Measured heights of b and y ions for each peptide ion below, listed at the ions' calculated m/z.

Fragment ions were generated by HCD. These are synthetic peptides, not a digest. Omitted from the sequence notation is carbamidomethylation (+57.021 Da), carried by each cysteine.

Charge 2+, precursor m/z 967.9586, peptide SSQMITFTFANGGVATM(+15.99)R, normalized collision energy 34
175.12	74	y1
303.13	100	b3
322.15	8	y2
423.20	10	y3
434.17	51	b4
494.24	14	y4
707.35	14	y7
821.39	13	y8
892.43	22	y9
1039.50	21	y10
1140.55	27	y11
1287.61	21	y12
1388.66	37	y13
1501.75	11	y14

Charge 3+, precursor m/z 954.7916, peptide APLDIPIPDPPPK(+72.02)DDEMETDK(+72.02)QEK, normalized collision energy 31
147.11	23	y1
169.10	9	b2
276.16	8	y2
282.18	4	b3
397.21	39	b4
404.21	6	y3
475.23	8	y7++
510.29	62	b5
604.33	25	y4
605.27	10	y9++
607.34	12	b6
712.40	12	b13++
719.36	14	y5
720.43	43	b7
820.40	40	y6
868.88	22	y13++
917.41	34	y14++
932.51	25	b9
949.45	21	y7
965.93	100	y15++
1029.56	10	b10
1071.97	11	y17++
1080.49	17	y8
1209.53	11	y9
1233.58	5	y20++
1324.56	4	y10
1347.64	4	y22++
1439.58	7	y11
1639.70	5	y12
1736.75	3	y13

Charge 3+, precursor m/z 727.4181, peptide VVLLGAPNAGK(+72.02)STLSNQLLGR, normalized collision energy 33
175.12	20	y1
199.14	66	b2
232.14	42	y2
312.23	49	b3
345.22	24	y3
425.31	8	b4
458.31	16	y4
482.33	3	b5
553.37	13	b6
586.37	11	y5
700.41	25	y6
787.44	100	y7
814.44	33	y15++
835.50	4	b9
849.96	3	y16++
900.53	40	y8
1001.57	27	y9
1088.61	77	y10
1092.64	3	b11
1288.72	11	y11
1345.74	22	y12
1416.78	10	y13
1530.82	3	y14
1627.88	7	y15

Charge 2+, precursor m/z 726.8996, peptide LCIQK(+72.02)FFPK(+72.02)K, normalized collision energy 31
147.11	29	y1
274.12	1	b2
347.23	11	y2
444.28	100	y3
515.26	2	b4
533.80	4	y7++
590.34	1	y8++
591.35	28	y4
738.42	20	y5
938.53	24	y6
1066.59	20	y7
1179.68	20	y8

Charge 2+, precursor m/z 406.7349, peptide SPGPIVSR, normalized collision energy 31
175.12	17	y1
185.09	32	b2
237.66	1	y4++
242.11	12	b3
262.15	13	y2
286.18	43	y5++
314.69	11	y6++
361.22	28	y3
363.22	65	y7++
452.25	1	b5
474.30	22	y4
551.32	1	b6
571.36	44	y5
628.38	100	y6
638.35	2	b7
725.43	7	y7